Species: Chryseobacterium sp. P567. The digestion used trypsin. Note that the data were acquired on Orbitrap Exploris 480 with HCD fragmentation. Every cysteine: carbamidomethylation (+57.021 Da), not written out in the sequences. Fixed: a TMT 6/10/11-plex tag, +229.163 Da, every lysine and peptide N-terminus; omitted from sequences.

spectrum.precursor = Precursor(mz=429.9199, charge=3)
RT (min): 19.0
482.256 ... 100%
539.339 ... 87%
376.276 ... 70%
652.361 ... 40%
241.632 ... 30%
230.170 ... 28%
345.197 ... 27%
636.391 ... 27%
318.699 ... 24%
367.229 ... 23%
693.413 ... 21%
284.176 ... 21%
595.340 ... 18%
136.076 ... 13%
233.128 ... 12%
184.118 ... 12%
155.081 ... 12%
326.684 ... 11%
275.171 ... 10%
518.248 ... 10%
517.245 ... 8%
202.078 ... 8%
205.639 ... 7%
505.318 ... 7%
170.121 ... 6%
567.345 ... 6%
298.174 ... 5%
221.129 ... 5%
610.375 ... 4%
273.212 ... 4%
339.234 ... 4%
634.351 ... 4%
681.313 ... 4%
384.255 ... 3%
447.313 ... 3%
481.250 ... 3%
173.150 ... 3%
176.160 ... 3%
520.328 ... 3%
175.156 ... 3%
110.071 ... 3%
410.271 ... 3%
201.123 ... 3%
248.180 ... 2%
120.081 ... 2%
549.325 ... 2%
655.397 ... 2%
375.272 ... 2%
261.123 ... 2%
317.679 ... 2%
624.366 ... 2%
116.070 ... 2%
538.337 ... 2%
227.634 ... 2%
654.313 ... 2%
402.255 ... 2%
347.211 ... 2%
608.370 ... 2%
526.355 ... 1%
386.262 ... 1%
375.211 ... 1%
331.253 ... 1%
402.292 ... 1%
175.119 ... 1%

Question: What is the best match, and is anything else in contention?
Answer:
#1 HDLGPYK 98%

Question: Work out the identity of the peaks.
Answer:
- y(1), 376.276
- y(2), 539.339
- y(3), 636.391
- y(3)^2, 318.699
- y(4), 693.413
- y(4)^2, 347.211
- b(1), 367.229
- b(1)^2, 184.118
- b(2), 482.256
- b(2)^2, 241.632
- b(3), 595.340
- b(3)^2, 298.174
- b(4), 652.361
- b(4)^2, 326.684
- b(5)^2, 375.211
- b(4)-H2O, 634.351
- b(4)-H2O^2, 317.679
- a(1), 339.234
- a(3), 567.345
- a(4), 624.366
- internal GP, 155.081
- internal PY-CO, 233.128
- internal PY, 261.123
- H immonium, 110.071
- Y immonium, 136.076
- tag ion, 230.170

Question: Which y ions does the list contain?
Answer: y1, y2, y3 and y4.

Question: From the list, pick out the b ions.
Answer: b1, b2, b3, b4 and b5.

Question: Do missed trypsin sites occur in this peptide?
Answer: Count: 0.